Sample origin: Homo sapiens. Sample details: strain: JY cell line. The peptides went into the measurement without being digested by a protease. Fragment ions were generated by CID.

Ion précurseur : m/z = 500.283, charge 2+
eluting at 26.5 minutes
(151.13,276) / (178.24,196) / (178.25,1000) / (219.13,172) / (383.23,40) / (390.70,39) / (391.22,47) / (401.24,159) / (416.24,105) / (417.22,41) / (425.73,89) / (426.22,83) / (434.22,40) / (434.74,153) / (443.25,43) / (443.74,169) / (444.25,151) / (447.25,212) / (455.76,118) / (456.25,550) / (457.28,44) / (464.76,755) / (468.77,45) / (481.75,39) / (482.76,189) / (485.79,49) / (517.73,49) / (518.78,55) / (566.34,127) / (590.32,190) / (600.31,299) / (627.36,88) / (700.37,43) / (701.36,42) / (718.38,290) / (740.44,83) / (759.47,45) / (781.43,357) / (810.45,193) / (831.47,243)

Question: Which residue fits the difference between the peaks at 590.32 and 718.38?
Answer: That is a gap of 128.06, so it matches glutamine (Q) (residue mass 128.06).

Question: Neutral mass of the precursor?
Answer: The calculation (m/z − 1.00728) × 2 returns 998.551 Da.

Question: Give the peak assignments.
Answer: 219.13 is y2, 391.22 is b7²⁺, 416.24 is y7²⁺, 425.73 is b8-H2O²⁺, 426.22 is b8-NH3²⁺, 434.22 is y4, 434.74 is b8²⁺, 455.76 is y8-H2O²⁺, 456.25 is y8-NH3²⁺, 464.76 is y8²⁺, 566.34 is b5, 590.32 is y5, 700.37 is y6-H2O, 701.36 is y6-NH3, 718.38 is y6, 781.43 is b7, 831.47 is y7

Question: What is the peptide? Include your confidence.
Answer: APLQRSQSL 0.99